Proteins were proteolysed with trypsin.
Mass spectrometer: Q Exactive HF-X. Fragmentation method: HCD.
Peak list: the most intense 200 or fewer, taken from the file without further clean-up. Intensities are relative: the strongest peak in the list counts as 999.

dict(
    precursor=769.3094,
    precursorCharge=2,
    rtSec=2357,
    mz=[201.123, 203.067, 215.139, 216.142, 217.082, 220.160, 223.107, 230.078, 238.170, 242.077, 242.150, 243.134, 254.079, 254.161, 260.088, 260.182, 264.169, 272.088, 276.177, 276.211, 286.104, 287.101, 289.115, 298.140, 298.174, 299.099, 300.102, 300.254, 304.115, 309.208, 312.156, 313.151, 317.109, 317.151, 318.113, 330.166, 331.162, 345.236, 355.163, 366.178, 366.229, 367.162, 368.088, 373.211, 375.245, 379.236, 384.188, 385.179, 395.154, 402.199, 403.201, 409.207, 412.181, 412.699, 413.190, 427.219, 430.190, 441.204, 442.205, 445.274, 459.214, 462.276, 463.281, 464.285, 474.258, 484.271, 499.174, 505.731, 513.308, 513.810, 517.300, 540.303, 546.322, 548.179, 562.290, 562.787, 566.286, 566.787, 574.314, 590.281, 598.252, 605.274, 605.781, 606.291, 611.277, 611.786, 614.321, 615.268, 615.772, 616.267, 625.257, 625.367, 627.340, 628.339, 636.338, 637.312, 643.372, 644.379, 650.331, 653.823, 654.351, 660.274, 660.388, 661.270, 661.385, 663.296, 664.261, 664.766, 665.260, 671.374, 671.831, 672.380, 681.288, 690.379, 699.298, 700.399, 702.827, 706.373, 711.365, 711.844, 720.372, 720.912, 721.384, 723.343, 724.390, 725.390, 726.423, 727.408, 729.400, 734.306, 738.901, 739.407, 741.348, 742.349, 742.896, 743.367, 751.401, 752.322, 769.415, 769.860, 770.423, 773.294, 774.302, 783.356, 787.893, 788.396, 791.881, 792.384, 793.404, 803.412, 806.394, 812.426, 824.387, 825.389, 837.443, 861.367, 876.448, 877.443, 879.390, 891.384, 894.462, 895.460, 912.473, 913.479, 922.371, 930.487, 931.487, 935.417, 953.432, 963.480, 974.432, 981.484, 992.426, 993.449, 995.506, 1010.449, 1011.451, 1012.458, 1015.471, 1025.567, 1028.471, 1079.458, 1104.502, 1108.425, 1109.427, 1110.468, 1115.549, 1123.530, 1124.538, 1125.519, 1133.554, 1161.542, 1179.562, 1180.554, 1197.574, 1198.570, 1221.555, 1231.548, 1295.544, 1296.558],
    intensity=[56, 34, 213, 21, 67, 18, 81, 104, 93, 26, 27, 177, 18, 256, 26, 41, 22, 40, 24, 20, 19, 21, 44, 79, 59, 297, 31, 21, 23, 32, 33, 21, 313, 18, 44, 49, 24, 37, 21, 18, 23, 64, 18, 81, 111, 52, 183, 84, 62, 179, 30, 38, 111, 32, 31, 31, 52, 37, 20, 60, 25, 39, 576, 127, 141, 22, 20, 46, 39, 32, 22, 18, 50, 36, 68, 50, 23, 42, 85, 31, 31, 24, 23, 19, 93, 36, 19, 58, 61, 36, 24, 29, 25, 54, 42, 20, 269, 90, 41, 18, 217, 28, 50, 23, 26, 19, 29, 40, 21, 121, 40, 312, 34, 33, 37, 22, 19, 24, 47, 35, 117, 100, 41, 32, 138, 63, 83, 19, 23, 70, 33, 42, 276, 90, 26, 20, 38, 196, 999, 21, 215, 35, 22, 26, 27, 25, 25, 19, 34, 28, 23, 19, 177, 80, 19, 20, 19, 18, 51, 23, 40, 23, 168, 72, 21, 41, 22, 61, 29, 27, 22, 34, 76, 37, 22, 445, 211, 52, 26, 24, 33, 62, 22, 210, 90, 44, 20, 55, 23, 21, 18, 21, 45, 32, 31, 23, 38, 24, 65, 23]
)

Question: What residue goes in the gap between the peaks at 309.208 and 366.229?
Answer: Peak-to-peak difference 57.021; matches glycine (G), residue mass 57.021.

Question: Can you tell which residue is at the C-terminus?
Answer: Lysine [K].

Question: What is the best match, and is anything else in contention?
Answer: GGDSIGET[Phospho]PT[Phospho]PGASK[Label:2H(4)] [firm]

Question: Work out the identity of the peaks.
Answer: 463.281 -> y5, 1010.449 -> y10-98, 317.109 -> b4, 299.099 -> b4-18, 741.348 -> y7, 643.372 -> y7-98, 1011.451 -> y10-98+i, 1108.425 -> y10, 402.199 -> a5, 824.387 -> y8-98, 464.285 -> y5+i, 412.181 -> b5-18, 230.078 -> b3, 238.170 -> y2, 1109.427 -> y10+i, 742.349 -> y7+i, 644.379 -> y7-98+i, 825.389 -> y8-98+i, 445.274 -> y5-18, 1123.530 -> y11-98, 1012.458 -> y10-98+2i, 430.190 -> b5, 546.322 -> y6-98, 505.731 -> y10-98(2+), 289.115 -> a4, 318.113 -> b4+i, 699.298 -> b8-98, 723.343 -> y7-18, 412.699 -> y8-98(2+), 309.208 -> y3, 598.252 -> b7-18, 300.102 -> b4-18+i, 403.201 -> a5+i, 953.432 -> y9-98, 260.088 -> int GDS, 242.077 -> int GDS-18, 1124.538 -> y11-98+i, 366.229 -> y4, 313.151 -> int PGAS, 663.296 -> y13-98(2+), 220.160 -> y2-18, 368.088 -> int GET[Phospho]